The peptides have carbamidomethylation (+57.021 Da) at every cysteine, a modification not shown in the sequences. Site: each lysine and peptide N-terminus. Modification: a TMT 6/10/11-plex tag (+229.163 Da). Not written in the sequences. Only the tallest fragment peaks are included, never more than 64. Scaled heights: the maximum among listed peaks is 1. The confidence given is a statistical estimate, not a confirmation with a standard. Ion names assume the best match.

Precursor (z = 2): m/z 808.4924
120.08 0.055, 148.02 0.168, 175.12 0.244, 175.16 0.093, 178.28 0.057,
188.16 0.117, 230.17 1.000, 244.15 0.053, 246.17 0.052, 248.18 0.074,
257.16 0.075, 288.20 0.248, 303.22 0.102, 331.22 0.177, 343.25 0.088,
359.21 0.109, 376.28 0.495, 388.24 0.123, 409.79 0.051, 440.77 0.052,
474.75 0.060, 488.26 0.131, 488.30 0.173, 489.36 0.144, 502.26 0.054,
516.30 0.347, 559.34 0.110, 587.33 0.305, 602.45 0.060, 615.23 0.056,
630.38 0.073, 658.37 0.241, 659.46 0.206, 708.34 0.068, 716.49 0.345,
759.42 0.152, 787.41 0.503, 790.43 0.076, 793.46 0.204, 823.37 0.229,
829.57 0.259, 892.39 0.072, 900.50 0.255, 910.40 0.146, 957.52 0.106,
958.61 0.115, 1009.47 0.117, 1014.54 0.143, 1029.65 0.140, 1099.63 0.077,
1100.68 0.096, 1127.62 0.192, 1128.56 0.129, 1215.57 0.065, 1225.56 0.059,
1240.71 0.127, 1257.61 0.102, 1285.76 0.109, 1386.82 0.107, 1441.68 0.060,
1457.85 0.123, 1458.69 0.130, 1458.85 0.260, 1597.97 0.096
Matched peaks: 376.28 -> y1, 489.36 -> y2, 602.45 -> y3, 659.46 -> y4, 716.49 -> y5, 829.57 -> y6, 958.61 -> y7, 1029.65 -> y8, 1100.68 -> y9, 1285.76 -> y11, 331.22 -> b1, 388.24 -> b2, 516.30 -> b3, 587.33 -> b4, 658.37 -> b5, 787.41 -> b6, 900.50 -> b7, 957.52 -> b8, 1014.54 -> b9, 1127.62 -> b10, 1240.71 -> b11, 303.22 -> a1, 488.30 -> a3, 559.34 -> a4, 630.38 -> a5, 759.42 -> a6, 1099.63 -> a10, 230.17 -> whole tag
Proposed peptide: TGQAAELGGLLK - 0.99
Modifications: only the fixed ones | Share of listed intensity explained: 61% | Bonds covered: 11 of 11 | Source protein: 26S proteasome non-ATPase regulatory subunit 11 (Psmd11, Q8BG32) | Species: Mus musculus | Precursor neutral mass: 1614.970 Da | Order not fixed by the main ion series: none

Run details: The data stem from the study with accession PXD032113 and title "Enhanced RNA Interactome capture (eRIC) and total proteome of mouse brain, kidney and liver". Origin (species): Mus musculus. The sample: strain: C57BL/6J; genotype: wild type. Digested with trypsin. The data come from Orbitrap Fusion Lumos.